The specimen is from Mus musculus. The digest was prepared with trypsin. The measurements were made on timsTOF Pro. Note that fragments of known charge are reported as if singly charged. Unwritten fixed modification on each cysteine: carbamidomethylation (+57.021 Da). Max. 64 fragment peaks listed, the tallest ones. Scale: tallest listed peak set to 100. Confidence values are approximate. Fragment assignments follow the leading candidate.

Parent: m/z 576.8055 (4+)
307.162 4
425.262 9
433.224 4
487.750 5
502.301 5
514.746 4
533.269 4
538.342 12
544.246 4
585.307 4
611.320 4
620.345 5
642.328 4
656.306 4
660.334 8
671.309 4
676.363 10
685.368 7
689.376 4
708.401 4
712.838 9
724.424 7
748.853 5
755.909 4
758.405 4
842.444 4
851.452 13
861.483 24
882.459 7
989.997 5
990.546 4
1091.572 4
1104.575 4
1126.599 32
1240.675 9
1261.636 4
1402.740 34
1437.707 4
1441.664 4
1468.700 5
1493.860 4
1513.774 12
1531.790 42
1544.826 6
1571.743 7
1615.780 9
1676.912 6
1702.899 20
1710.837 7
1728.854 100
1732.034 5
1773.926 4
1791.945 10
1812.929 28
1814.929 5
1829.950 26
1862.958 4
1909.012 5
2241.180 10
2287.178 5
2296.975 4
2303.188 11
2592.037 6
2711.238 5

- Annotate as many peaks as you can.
  425.262 y3, 538.342 y4, 585.307 b5-H2O, 620.345 y9++, 642.328 b6-H2O, 660.334 b6, 724.424 y5, 842.444 y13-H2O++, 851.452 y13++, 861.483 y6, 1126.599 y8, 1402.740 y10, 1513.774 y11-H2O, 1531.790 y11, 1812.929 y14-NH3, 1829.950 y14

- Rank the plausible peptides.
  {"LM(ox)TLQGLEYLHQHWILHR": "high, 99%"}

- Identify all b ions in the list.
  b6.